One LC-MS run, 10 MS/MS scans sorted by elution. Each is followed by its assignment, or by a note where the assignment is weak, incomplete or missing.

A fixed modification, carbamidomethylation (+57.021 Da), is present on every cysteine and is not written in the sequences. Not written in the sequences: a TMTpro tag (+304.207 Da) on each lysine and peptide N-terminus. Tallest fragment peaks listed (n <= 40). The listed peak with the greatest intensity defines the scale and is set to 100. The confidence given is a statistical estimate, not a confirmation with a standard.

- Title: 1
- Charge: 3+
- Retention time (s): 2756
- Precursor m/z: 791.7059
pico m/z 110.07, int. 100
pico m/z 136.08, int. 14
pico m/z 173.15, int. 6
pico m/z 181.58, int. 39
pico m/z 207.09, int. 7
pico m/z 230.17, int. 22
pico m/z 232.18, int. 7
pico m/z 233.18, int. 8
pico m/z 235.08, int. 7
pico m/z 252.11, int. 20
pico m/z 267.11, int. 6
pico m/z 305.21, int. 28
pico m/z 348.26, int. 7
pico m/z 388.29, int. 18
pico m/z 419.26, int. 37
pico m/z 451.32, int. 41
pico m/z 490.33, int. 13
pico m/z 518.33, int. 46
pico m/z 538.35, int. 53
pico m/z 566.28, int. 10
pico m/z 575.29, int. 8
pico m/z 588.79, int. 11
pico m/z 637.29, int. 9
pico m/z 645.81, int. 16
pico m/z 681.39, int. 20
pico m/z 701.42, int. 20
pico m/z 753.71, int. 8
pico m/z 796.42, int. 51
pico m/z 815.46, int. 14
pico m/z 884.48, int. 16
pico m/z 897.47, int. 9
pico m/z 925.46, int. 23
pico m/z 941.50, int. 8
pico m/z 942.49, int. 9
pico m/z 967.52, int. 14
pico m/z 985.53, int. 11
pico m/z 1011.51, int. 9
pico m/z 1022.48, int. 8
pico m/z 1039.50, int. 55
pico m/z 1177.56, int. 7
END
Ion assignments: 451.32 (y1), 538.35 (y2), 701.42 (y3), 815.46 (y4), 419.26 (b1), 518.33 (b2), 681.39 (b3), 796.42 (b4), 925.46 (b5), 1039.50 (b6), 588.79 (b7^2), 645.81 (b8^2), 884.48 (y5-H3PO4), 985.53 (y6-H3PO4), 1022.48 (b6-NH3), 637.29 (b8-NH3^2), 490.33 (a2), 897.47 (a5), 1011.51 (a6), 252.11 (NH internal), 110.07 (imm(H)), 136.08 (imm(Y)), 305.21 (whole tag)
Proposed sequence: NVYDENHNTS(ph)NYSK [fairly high, 95%]
Calculated mass: 2372.0931 Da
Intensity explained: 76%
Source protein: Conserved oligomeric Golgi complex subunit 2, putative (PF3D7_1130500, Q8II59)
Neutral mass: 2372.096 Da

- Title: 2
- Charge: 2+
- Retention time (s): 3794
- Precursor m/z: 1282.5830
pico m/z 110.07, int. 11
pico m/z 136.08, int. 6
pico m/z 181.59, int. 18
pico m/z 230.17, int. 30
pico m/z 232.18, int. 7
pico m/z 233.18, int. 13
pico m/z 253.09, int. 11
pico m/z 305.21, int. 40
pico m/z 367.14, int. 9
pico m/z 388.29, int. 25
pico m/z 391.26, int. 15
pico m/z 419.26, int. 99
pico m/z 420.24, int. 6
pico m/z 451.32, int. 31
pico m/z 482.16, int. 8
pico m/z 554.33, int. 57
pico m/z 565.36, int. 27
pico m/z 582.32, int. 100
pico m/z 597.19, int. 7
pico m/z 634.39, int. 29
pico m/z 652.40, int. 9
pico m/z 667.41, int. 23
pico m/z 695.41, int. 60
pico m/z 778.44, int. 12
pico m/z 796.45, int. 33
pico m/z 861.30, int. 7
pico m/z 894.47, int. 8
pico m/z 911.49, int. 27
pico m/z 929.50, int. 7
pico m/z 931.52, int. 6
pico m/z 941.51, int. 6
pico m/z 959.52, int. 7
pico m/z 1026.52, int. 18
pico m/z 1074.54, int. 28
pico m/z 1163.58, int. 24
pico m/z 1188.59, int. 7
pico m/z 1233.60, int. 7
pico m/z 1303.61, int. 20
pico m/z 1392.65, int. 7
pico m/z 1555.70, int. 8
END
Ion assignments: 451.32 (y1), 565.36 (y2), 419.26 (b1), 582.32 (b2), 695.41 (b3), 796.45 (b4), 959.52 (b5), 1074.54 (b6), 1188.59 (b7), 1303.61 (b8), 1555.70 (b10), 634.39 (y3-H3PO4), 911.49 (y5-H3PO4), 1026.52 (y6-H3PO4), 1163.58 (y7-H3PO4), 1392.65 (y9-H3PO4), 778.44 (b4-H2O), 941.51 (b5-H2O), 391.26 (a1), 554.33 (a2), 667.41 (a3), 931.52 (a5), 1233.60 (precursor-H3PO4^2), 253.09 (DH internal), 367.14 (NDH internal), 482.16 (DNDH internal), 110.07 (imm(H)), 136.08 (imm(Y)), 305.21 (whole tag)
Proposed sequence: NYITYDNDHDNYS(ph)NK [high, 99%]
Calculated mass: 2563.1514 Da
Intensity explained: 84%
Source protein: Phosphoglycerate mutase (PF3D7_1409600, Q8ILZ9)
Neutral mass: 2563.151 Da

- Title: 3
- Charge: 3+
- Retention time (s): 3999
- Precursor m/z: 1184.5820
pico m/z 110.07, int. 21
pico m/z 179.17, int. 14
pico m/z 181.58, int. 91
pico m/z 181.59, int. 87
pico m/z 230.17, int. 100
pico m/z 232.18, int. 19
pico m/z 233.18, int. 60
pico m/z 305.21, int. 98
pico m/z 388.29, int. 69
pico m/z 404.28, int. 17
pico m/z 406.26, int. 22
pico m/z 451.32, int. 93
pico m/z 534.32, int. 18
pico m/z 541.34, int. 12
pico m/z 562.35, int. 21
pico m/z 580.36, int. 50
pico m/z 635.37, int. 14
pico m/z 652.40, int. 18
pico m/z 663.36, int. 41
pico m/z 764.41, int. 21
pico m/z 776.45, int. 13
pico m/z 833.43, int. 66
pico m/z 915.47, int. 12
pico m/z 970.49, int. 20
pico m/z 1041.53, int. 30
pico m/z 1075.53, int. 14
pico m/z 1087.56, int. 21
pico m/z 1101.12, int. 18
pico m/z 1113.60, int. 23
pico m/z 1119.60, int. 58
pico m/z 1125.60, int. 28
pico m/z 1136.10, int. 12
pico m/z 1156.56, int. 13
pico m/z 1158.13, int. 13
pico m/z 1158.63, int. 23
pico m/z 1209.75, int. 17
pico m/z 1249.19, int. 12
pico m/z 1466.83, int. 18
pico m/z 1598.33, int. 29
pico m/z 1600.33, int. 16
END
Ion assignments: 451.32 (y1), 580.36 (y2), 406.26 (b1), 534.32 (b2), 663.36 (b3), 776.45 (b4), 1466.83 (b7), 1158.13 (b12^2), 562.35 (y2-H2O), 764.41 (y4-H3PO4), 635.37 (a3), 110.07 (imm(H)), 305.21 (whole tag), 1158.63 (b12^2 iso1)
Proposed sequence: TQELKEEGKEDDAHS(ph)S(ph)DEK [high, 99%]
Calculated mass: 3550.7224 Da
Intensity explained: 35%
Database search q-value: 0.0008
Source protein: Protein transport protein SEC7, putative (PF3D7_1442900, Q8IL42)
Neutral mass: 3550.724 Da

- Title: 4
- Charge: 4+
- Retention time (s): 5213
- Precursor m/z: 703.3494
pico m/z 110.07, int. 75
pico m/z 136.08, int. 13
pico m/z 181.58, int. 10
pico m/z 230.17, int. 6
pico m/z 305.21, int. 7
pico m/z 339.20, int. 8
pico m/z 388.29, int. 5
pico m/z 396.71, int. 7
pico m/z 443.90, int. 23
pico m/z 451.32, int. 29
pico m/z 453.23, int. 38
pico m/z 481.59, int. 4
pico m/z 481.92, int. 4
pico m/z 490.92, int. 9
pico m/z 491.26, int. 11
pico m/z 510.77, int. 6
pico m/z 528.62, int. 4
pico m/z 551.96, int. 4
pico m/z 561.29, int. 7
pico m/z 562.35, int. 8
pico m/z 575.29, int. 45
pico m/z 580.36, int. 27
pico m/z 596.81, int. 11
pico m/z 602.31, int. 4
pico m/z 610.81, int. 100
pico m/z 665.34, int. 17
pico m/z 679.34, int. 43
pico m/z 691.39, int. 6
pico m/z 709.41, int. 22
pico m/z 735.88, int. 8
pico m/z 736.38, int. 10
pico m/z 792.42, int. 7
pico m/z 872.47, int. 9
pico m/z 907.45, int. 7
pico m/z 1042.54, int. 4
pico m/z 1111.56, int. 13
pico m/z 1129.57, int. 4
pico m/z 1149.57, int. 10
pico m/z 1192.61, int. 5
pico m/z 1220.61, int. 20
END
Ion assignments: 451.32 (y1), 580.36 (y2), 709.41 (y3), 872.47 (y4), 339.20 (b3^2), 792.42 (b4), 396.71 (b4^2), 907.45 (b5), 510.77 (b6^2), 1149.57 (b7), 575.29 (b7^2), 1220.61 (b8), 610.81 (b8^2), 679.34 (b9^2), 453.23 (b9^3), 735.88 (b10^2), 490.92 (b10^3), 528.62 (b11^3), 562.35 (y2-H2O), 691.39 (y3-H2O), 1042.54 (y6-H3PO4), 1129.57 (y7-H3PO4), 1192.61 (a8), 110.07 (imm(H)), 136.08 (imm(Y)), 305.21 (whole tag), 491.26 (b10^3 iso1), 736.38 (b10^2 iso1)
Proposed sequence: RTDDDIEAHLLSS(ph)TYEEK [low, 45%] / RTDDDIEAHLLS(ph)STYEEK [very low, 30%] / RTDDDIEAHLLSST(ph)YEEK [very low, 25%]
The doubt is over which residue is modified.
Source protein: V-type proton ATPase subunit a, putative (PF3D7_0806800, Q8IAQ8)
Neutral mass: 2809.368 Da

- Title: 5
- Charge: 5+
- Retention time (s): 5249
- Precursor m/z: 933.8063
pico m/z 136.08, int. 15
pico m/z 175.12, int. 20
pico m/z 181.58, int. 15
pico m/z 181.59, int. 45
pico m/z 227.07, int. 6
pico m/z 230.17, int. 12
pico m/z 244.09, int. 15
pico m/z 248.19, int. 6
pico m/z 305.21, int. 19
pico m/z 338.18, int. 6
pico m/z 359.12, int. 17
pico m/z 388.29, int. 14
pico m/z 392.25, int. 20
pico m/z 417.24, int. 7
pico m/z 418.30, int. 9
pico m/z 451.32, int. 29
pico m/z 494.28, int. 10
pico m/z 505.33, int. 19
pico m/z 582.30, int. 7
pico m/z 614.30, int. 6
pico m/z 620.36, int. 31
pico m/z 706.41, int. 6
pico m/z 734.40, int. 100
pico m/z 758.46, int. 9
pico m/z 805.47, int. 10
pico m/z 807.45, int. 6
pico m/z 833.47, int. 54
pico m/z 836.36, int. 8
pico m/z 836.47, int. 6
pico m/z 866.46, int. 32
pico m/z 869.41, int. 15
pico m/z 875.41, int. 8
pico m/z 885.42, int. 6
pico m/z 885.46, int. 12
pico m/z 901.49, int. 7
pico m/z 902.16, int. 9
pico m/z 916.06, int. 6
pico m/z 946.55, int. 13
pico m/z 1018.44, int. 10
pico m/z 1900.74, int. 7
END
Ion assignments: 175.12 (y1), 494.28 (y3), 392.25 (b1), 505.33 (b2), 620.36 (b3), 734.40 (b4), 833.47 (b5), 946.55 (b6), 706.41 (a4), 805.47 (a5), 244.09 (NE internal), 359.12 (NED internal), 136.08 (imm(Y)), 305.21 (whole tag)
Proposed sequence: SLDNVINEDIYEQQNS(ph)HETETERDDLQT(ph)M(ox)QDYRR [very low, 10%] / SLDNVINEDIYEQQNS(ph)HETET(ph)ERDDLQTM(ox)QDYRR [very low, 10%] / SLDNVINEDIYEQQNS(ph)HET(ph)ETERDDLQTM(ox)QDYRR [very low, 10%] / SLDNVINEDIYEQQNSHET(ph)ETERDDLQT(ph)M(ox)QDYRR [very low, 5%] / something unlisted [medium, 65%]
The doubt is over which residue is modified.
Neutral mass: 4663.995 Da

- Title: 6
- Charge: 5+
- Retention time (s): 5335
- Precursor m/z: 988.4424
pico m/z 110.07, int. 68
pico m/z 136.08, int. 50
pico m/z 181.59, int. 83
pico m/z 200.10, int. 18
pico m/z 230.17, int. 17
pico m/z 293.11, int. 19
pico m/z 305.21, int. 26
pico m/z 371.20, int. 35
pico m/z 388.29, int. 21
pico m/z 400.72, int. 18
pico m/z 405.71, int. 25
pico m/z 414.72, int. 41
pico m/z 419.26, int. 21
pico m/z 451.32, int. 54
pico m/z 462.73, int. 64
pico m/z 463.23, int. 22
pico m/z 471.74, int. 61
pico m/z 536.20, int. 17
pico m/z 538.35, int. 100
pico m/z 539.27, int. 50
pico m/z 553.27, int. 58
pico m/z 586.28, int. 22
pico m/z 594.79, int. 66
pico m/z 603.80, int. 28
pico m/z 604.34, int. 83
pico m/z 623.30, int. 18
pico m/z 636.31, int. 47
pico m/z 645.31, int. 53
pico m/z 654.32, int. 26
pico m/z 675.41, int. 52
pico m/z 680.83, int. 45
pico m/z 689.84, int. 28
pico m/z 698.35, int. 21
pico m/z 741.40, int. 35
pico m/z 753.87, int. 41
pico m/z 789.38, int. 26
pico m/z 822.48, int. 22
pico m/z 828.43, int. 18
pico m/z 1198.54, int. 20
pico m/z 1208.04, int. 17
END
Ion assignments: 451.32 (y1), 538.35 (y2), 675.41 (y3), 822.48 (y4), 419.26 (b1), 604.34 (b3), 741.40 (b4), 371.20 (b4^2), 828.43 (b5), 414.72 (b5^2), 471.74 (b6^2), 553.27 (b7^2), 603.80 (b8^2), 654.32 (b9^2), 689.84 (b10^2), 753.87 (b11^2), 789.38 (b12^2), 1208.04 (y18-NH3^2), 405.71 (b5-H2O^2), 462.73 (b6-H2O^2), 463.23 (b6-NH3^2), 594.79 (b8-H2O^2), 645.31 (b9-H2O^2), 680.83 (b10-H2O^2), 200.10 (AQ internal), 110.07 (imm(H)), 136.08 (imm(Y)), 305.21 (whole tag)
Proposed sequence: NANHSNYTTAQATTNGY(ph)EAIGENTFEHGTSFENCFHSK [low, 45%] / NANHSNYTTAQATTNGYEAIGENTFEHGTS(ph)FENCFHSK [very low, 15%] / NANHSNYTTAQATTNGYEAIGENTFEHGT(ph)SFENCFHSK [very low, 10%] / NANHSNYTTAQATTNGYEAIGENT(ph)FEHGTSFENCFHSK [very low, 5%] / something unlisted [very low, 25%]
The doubt is over which residue is modified.
Neutral mass: 4937.176 Da

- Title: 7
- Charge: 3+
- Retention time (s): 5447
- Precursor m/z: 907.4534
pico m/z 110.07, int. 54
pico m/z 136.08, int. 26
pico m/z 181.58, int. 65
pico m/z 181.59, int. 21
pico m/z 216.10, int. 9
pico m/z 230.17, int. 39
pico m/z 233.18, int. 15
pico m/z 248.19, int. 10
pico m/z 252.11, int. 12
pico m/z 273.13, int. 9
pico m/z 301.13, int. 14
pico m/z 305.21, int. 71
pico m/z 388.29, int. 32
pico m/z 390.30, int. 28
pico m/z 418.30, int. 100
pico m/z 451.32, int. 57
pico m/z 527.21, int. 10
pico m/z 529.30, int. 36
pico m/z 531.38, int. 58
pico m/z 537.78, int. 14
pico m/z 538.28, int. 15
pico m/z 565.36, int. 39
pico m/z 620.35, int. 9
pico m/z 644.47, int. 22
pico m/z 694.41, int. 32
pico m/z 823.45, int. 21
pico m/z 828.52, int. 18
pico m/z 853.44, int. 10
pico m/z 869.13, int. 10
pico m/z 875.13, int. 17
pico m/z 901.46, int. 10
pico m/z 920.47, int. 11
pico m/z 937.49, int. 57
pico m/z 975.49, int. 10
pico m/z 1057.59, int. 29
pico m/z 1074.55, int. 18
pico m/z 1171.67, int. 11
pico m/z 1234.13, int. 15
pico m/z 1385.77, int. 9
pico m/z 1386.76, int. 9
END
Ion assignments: 451.32 (y1), 565.36 (y2), 694.41 (y3), 823.45 (y4), 937.49 (y5), 1074.55 (y6), 537.78 (y6^2), 418.30 (b1), 531.38 (b2), 644.47 (b3), 920.47 (y5-NH3), 828.52 (b5-H3PO4), 1057.59 (b7-H3PO4), 1385.77 (b10-H3PO4), 390.30 (a1), 216.10 (SQ internal), 252.11 (HN internal), 273.13 (YH-CO internal), 301.13 (YH internal), 110.07 (imm(H)), 136.08 (imm(Y)), 305.21 (whole tag), 538.28 (y6^2 iso1), 1386.76 (b10-H3PO4 iso1)
Proposed sequence: LILS(ph)DNDLSQYHNEENK [high, 99%]
Calculated mass: 2719.3351 Da
Intensity explained: 70%
Source protein: Phosphatidylinositol transfer protein, putative (PF3D7_1351000, Q8IDI9)
Neutral mass: 2719.338 Da

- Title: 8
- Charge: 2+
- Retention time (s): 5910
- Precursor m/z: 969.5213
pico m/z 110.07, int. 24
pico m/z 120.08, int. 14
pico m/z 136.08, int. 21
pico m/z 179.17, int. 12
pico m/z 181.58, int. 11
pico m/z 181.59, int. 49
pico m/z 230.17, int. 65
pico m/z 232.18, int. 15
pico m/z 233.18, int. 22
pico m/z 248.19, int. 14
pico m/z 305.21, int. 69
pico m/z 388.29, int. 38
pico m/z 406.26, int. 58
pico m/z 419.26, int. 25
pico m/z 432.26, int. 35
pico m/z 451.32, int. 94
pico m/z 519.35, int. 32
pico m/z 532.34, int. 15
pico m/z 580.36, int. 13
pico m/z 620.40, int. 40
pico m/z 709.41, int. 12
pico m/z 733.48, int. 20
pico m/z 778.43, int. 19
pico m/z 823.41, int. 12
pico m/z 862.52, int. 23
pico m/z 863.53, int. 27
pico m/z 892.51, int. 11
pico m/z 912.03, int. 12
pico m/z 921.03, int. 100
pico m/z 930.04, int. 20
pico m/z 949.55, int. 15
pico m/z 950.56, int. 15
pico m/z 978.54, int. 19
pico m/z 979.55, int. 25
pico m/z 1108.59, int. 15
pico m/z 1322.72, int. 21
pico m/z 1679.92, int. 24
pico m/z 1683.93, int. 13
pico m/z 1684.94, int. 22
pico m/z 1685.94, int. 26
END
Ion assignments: 451.32 (y1), 580.36 (y2), 709.41 (y3), 406.26 (b1), 519.35 (b2), 620.40 (b3), 733.48 (b4), 862.52 (b5), 949.55 (b6), 778.43 (y4-H3PO4), 978.54 (y6-H3PO4), 305.21 (whole tag), 950.56 (b6 iso1)
Proposed sequence: TITLESLS(ph)EEK [high, 99%]
Calculated mass: 1937.0255 Da
Intensity explained: 38%
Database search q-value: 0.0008
Source protein: Uncharacterized protein (PF3D7_1217500, Q8I5N3)
Neutral mass: 1937.028 Da

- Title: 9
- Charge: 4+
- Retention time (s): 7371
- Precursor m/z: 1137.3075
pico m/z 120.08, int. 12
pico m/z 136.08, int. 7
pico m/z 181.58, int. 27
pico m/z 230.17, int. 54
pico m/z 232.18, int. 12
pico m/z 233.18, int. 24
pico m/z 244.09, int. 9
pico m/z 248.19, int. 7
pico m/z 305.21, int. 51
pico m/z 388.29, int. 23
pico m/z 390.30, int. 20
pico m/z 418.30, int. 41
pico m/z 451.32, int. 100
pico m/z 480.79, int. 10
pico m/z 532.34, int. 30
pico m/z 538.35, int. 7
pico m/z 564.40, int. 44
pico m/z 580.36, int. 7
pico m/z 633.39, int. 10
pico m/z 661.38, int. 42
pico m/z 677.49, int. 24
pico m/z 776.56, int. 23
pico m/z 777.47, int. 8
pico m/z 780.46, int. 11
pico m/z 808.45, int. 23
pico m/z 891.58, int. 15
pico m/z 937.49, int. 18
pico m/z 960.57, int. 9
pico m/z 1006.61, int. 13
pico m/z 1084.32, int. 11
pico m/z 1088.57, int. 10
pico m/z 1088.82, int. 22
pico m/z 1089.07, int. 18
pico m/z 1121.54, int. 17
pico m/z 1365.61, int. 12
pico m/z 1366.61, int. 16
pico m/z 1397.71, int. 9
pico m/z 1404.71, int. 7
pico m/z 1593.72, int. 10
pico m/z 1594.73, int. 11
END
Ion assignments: 451.32 (y1), 564.40 (y2), 677.49 (y3), 776.56 (y4), 891.58 (y5), 1006.61 (y6), 777.47 (y8^2), 418.30 (b1), 532.34 (b2), 661.38 (b3), 808.45 (b4), 937.49 (b5), 1121.54 (b7-H3PO4), 1365.61 (b9-H3PO4), 1593.72 (b11-H3PO4), 390.30 (a1), 633.39 (a3), 780.46 (a4), 244.09 (NE internal), 120.08 (imm(F)), 305.21 (whole tag), 1366.61 (b9-H3PO4 iso1), 1594.73 (b11-H3PO4 iso1)
Proposed sequence: LNEFES(ph)DEDIDELS(ph)ESKEDKDDDVLIK [low, 50%] / LNEFES(ph)DEDIDELSES(ph)KEDKDDDVLIK [low, 45%]
The doubt is over which residue is modified.
Source protein: Replication factor C subunit 1 (PF3D7_0219600, O96271)
Neutral mass: 4545.201 Da

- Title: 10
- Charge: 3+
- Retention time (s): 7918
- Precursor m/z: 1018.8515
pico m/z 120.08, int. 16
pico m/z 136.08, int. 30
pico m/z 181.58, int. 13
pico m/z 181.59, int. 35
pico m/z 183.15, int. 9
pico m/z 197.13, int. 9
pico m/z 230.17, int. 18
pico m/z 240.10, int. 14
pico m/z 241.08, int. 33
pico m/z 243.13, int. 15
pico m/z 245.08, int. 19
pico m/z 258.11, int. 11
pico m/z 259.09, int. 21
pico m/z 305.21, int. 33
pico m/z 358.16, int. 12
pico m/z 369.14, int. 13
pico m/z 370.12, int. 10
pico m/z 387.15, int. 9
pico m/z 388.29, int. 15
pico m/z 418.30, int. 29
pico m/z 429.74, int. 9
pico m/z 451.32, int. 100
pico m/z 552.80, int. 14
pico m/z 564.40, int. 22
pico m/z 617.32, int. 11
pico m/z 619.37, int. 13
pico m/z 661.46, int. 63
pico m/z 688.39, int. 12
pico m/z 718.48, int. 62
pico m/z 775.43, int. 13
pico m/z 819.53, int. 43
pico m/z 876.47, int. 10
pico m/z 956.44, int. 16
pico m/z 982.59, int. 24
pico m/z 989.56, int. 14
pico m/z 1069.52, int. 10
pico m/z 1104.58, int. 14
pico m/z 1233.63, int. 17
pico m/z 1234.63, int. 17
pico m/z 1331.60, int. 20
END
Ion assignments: 451.32 (y1), 564.40 (y2), 661.46 (y3), 718.48 (y4), 819.53 (y5), 982.59 (y6), 418.30 (b1), 619.37 (b3), 1331.60 (b9), 688.39 (b4-H3PO4), 775.43 (b5-H3PO4), 876.47 (b6-H3PO4), 956.44 (b6-H2O), 989.56 (b7-H3PO4), 1069.52 (b7-H2O), 1104.58 (b8-H3PO4), 1233.63 (b9-H3PO4), 240.10 (EQ-H2O internal), 241.08 (EE-H2O internal), 243.13 (EI internal), 245.08 (DE internal), 258.11 (EQ internal), 259.09 (EE internal), 358.16 (IDE internal), 369.14 (EEQ-H2O internal), 387.15 (EEQ internal), 136.08 (imm(Y)), 305.21 (whole tag), 1234.63 (b9-H3PO4 iso1)
Proposed sequence: ISNS(ph)STIDEIEEEQLYTGPLK [medium, 65%] / ISNSS(ph)TIDEIEEEQLYTGPLK [very low, 25%] / ISNSST(ph)IDEIEEEQLYTGPLK [very low, 10%]
The doubt is over which residue is modified.
Source protein: DNA repair protein RAD51 homolog (PF3D7_1107400, Q8IIS8)
Neutral mass: 3053.533 Da

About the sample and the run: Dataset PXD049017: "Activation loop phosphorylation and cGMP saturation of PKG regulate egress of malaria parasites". The sample was taken from Plasmodium falciparum 3D7. For digestion, trypsin was used. Instrument: Orbitrap Eclipse, HCD.